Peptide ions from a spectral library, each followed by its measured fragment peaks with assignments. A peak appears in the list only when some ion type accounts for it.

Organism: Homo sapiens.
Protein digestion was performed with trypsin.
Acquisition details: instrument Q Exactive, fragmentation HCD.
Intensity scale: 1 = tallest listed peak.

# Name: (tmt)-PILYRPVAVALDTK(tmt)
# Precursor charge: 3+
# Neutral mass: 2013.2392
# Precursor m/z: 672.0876
| Peak | m/e | int | annotation |
| --- | --- | --- | --- |
| 1 | 136.076 | 0.107 | imm. Y |
| 2 | 230.170 | 1.000 | cleaved tag |
| 3 | 268.166 | 0.071 | internal PVA |
| 4 | 376.276 | 0.330 | y1 |
| 5 | 412.313 | 0.075 | a2 |
| 6 | 436.781 | 0.106 | b5(2+) |
| 7 | 440.307 | 0.126 | b2 |
| 8 | 476.793 | 0.061 | b6-NH3(2+) |
| 9 | 477.324 | 0.509 | y2 |
| 10 | 514.319 | 0.095 | y8-H2O(2+) |
| 11 | 553.392 | 0.225 | b3 |
| 12 | 592.351 | 0.208 | y3 |
| 13 | 655.415 | 0.060 | b10(2+) |
| 14 | 705.437 | 0.103 | y4 |
| 15 | 716.456 | 0.070 | b4 |
| 16 | 769.469 | 0.268 | b12(2+) |
| 17 | 776.473 | 0.164 | y5 |
| 18 | 787.979 | 0.053 | y12(2+) |
| 19 | 855.529 | 0.245 | b5-NH3 |
| 20 | 875.542 | 0.070 | y6 |
| 21 | 928.564 | 0.154 | y7-H2O |
| 22 | 946.580 | 0.066 | y7 |
| 23 | 1142.699 | 0.136 | y9 |
| 24 | 1537.932 | 0.064 | b12 |
Conf.: very high, 99%

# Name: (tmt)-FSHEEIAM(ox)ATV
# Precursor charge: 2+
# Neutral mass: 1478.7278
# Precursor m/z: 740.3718
| Peak | m/e | int | annotation |
| --- | --- | --- | --- |
| 1 | 155.082 | 0.011 | internal AT-H2O |
| 2 | 173.092 | 0.042 | internal AT |
| 3 | 191.085 | 0.031 | internal AM(ox)-CO |
| 4 | 201.123 | 0.016 | y2-H2O |
| 5 | 219.080 | 0.099 | internal AM(ox) |
| 6 | 219.134 | 0.041 | y2 |
| 7 | 230.170 | 0.156 | cleaved tag |
| 8 | 259.092 | 0.012 | internal EE |
| 9 | 272.160 | 0.017 | y3-H2O |
| 10 | 290.117 | 0.013 | internal AM(ox)A |
| 11 | 302.117 | 0.011 | internal M(ox)AT-H2O |
| 12 | 320.127 | 0.013 | internal M(ox)AT |
| 13 | 349.243 | 0.010 | a1 |
| 14 | 377.238 | 0.047 | b1 |
| 15 | 421.205 | 0.033 | b5-H2O(2+) |
| 16 | 430.211 | 1.000 | b5(2+) |
| 17 | 464.272 | 0.074 | b2 |
| 18 | 477.746 | 0.058 | b6-H2O(2+) |
| 19 | 486.752 | 0.310 | b6(2+) |
| 20 | 513.266 | 0.068 | b7-H2O(2+) |
| 21 | 522.271 | 0.218 | b7(2+) |
| 22 | 573.336 | 0.033 | a3 |
| 23 | 595.789 | 0.053 | b8(2+) |
| 24 | 601.329 | 0.164 | b3 |
| 25 | 702.380 | 0.014 | a4 |
| 26 | 730.372 | 0.156 | b4 |
| 27 | 831.417 | 0.062 | a5 |
| 28 | 841.406 | 0.031 | b5-H2O |
| 29 | 859.414 | 0.298 | b5 |
| 30 | 944.507 | 0.059 | a6 |
| 31 | 972.501 | 0.082 | b6 |
| 32 | 1043.536 | 0.084 | b7 |
Conf.: very high, 99%

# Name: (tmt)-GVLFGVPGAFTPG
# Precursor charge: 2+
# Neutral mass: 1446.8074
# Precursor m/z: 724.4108
| Peak | m/e | int | annotation |
| --- | --- | --- | --- |
| 1 | 120.081 | 0.345 | imm. F |
| 2 | 155.081 | 0.307 | y2-H2O |
| 3 | 173.092 | 0.936 | y2 |
| 4 | 181.097 | 0.040 | internal TP-H2O |
| 5 | 199.107 | 0.030 | internal TP |
| 6 | 226.119 | 0.334 | internal PGA |
| 7 | 230.170 | 0.296 | cleaved tag |
| 8 | 274.140 | 0.057 | y3 |
| 9 | 287.191 | 0.110 | b1 |
| 10 | 358.265 | 0.213 | a2 |
| 11 | 373.187 | 0.054 | internal PGAF |
| 12 | 386.260 | 0.373 | b2 |
| 13 | 471.350 | 0.055 | a3 |
| 14 | 474.235 | 0.036 | y5-H2O |
| 15 | 499.345 | 0.426 | b3 |
| 16 | 618.416 | 0.047 | a4 |
| 17 | 646.412 | 0.384 | b4 |
| 18 | 675.440 | 0.036 | a5 |
| 19 | 703.434 | 1.000 | b5 |
| 20 | 774.508 | 0.495 | a6 |
| 21 | 802.503 | 0.596 | b6 |
| 22 | 956.572 | 0.057 | b8 |
| 23 | 1027.607 | 0.052 | b9 |
Conf.: very high, 99%